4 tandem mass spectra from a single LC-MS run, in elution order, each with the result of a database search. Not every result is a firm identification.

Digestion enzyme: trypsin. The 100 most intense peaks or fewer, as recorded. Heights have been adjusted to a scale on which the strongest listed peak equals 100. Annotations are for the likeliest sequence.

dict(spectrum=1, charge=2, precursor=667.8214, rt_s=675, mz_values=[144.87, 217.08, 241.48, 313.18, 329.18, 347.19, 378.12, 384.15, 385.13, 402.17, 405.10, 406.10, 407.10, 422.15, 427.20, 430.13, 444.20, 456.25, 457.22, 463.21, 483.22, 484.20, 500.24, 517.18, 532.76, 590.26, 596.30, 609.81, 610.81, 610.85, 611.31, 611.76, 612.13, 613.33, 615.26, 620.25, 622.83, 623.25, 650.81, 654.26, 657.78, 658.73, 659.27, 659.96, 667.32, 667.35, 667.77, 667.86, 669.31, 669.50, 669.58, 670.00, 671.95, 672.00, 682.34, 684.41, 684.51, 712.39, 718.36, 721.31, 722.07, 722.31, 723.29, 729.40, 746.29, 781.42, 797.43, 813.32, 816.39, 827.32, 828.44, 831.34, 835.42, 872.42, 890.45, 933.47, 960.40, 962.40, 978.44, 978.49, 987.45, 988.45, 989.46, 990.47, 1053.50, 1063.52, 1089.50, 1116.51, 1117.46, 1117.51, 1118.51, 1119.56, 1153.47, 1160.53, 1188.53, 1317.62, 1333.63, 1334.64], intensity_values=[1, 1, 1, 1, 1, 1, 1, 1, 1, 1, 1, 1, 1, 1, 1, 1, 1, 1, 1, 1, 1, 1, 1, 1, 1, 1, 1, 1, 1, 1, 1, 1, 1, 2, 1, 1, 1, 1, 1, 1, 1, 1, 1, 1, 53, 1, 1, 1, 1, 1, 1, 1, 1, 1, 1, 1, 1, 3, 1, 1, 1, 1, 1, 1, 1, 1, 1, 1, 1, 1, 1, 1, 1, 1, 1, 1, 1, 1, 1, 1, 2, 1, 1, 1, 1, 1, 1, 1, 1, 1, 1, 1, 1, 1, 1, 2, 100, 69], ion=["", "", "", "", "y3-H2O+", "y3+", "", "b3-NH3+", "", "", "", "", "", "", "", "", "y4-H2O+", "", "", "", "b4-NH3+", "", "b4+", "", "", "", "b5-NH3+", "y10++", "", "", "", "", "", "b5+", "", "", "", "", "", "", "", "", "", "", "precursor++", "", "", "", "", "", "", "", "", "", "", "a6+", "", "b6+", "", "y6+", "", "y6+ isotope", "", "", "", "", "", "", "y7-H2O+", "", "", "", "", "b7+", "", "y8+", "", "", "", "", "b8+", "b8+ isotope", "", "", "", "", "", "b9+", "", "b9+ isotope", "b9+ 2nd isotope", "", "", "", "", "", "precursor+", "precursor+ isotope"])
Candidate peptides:
1. DREVLVC[Carbamidomethyl]DEAK isolated at M+1: fairly confident, 90%
Calculated mass: 1332.6344 Da
Bond coverage: 8 of 10

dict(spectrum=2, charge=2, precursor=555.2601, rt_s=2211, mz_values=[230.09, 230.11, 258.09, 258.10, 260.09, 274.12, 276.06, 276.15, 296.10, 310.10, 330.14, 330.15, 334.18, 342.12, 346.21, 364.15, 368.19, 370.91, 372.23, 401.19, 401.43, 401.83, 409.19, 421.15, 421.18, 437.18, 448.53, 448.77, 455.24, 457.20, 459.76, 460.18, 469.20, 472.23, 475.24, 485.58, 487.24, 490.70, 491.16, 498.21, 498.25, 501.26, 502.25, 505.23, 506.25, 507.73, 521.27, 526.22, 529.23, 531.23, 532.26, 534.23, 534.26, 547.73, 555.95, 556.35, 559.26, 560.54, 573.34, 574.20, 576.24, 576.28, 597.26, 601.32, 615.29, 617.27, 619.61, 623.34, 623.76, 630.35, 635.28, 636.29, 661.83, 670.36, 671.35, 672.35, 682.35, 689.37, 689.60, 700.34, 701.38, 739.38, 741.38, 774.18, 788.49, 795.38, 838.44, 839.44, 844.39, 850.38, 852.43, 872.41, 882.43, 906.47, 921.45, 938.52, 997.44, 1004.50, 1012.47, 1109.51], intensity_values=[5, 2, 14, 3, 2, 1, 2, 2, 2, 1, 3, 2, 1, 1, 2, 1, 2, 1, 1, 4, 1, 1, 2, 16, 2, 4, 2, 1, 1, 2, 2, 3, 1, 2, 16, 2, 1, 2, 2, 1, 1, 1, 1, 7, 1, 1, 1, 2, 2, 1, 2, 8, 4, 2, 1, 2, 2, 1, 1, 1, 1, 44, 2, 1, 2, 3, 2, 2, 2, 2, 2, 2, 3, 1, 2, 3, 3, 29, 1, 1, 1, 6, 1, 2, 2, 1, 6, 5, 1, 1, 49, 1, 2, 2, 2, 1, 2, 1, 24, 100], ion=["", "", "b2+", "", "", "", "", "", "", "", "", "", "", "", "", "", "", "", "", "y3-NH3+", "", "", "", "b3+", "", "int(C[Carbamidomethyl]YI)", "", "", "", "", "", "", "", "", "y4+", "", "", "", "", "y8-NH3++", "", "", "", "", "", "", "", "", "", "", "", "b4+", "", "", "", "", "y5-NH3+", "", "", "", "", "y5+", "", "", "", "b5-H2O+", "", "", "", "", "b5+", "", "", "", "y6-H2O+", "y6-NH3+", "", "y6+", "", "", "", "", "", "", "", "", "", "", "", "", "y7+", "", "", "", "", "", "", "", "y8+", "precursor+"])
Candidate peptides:
1. PC[Carbamidomethyl]YITGWGR: confident, 99%
Calculated mass: 1108.5124 Da
Precursor error: -6.1 ppm
Bond coverage: 5 of 8

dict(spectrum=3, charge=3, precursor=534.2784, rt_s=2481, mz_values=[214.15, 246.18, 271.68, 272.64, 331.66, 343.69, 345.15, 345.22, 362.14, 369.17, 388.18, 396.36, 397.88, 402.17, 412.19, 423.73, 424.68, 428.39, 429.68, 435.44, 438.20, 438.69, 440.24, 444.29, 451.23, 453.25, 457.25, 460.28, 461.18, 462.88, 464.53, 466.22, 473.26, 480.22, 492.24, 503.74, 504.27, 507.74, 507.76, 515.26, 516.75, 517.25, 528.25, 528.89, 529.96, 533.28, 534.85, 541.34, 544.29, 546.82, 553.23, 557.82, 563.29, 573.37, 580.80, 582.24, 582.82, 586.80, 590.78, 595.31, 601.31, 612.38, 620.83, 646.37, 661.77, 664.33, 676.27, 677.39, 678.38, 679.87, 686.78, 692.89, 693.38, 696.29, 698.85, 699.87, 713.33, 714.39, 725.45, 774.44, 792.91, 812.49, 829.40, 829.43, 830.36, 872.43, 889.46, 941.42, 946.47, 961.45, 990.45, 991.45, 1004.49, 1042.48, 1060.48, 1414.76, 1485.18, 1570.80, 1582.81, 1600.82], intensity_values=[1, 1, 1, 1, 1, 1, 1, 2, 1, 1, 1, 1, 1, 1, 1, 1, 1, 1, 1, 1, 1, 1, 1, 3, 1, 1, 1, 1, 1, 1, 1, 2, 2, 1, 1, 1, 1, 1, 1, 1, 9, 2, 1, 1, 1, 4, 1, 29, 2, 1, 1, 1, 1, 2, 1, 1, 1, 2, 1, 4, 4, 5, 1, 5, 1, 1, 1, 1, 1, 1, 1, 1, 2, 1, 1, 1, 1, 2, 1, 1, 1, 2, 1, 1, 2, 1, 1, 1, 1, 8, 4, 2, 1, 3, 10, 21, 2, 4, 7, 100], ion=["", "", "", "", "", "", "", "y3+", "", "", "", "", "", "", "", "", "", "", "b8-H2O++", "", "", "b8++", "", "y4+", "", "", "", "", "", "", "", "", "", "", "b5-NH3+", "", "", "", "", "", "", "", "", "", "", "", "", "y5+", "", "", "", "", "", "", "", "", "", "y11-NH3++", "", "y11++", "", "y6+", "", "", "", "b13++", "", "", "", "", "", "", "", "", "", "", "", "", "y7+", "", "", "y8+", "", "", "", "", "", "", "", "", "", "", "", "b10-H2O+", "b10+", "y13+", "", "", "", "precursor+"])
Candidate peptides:
1. GEPKPELSLAPVAVR plus a calcium ion in place of two protons (+37.947 Da), site not determined: fairly confident, 90%

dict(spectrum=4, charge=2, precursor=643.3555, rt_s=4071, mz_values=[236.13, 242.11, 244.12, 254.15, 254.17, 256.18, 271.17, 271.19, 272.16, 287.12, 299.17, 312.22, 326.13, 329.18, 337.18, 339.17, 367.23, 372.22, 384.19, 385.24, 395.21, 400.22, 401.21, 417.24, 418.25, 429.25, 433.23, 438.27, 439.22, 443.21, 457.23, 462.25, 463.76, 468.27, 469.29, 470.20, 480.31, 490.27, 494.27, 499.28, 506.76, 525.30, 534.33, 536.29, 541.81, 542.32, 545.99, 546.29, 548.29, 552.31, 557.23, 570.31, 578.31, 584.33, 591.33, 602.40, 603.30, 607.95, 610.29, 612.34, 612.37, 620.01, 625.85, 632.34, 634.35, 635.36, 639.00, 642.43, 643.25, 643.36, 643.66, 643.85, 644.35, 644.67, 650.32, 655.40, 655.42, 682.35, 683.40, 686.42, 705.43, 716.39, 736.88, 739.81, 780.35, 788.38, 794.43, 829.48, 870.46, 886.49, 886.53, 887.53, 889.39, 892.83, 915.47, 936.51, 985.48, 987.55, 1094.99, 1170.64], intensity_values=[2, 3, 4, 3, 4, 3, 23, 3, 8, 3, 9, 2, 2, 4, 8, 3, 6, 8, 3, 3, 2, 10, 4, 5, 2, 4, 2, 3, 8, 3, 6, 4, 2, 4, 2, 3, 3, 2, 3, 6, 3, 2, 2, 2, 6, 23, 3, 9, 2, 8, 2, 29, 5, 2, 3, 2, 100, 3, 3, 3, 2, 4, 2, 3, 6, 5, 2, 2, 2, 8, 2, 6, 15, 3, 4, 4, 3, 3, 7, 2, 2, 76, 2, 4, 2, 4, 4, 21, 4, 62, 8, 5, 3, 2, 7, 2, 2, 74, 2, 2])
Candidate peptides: unknown